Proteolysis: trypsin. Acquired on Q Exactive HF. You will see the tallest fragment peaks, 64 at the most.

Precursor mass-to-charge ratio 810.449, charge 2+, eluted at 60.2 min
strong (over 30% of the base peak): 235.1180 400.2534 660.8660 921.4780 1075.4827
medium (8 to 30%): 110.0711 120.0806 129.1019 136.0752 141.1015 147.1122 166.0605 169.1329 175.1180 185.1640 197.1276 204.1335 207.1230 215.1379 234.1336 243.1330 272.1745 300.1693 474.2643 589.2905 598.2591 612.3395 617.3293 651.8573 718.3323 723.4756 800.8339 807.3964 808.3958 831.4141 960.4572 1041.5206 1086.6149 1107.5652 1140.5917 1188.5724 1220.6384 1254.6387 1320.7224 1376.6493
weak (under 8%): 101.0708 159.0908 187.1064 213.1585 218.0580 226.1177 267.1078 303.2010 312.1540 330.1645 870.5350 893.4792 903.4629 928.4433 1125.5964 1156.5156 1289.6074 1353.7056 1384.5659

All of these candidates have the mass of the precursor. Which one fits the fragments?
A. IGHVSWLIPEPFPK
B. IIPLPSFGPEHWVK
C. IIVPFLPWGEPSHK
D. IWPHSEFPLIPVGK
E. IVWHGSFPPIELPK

It is D, IWPHSEFPLIPVGK. Matching b and y ions: 2 for A, 1 for B, 1 for C, 13 for D and 2 for E.

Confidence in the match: 99%
Marked peaks:
ion	m/z
H immonium	110.0711
F immonium	120.0806
y1-H2O	129.1019
y1	147.1122
W immonium	159.0908
y2-NH3	187.1064
y2	204.1335
a2	272.1745
b2	300.1693
y3	303.2010
y4	400.2534
int PHSEF	598.2591
y11^2	612.3395
y12-H2O^2	651.8573
y12^2	660.8660
y7	723.4756
y8	870.5350
y10	1086.6149
b9	1107.5652
b10	1220.6384
y12	1320.7224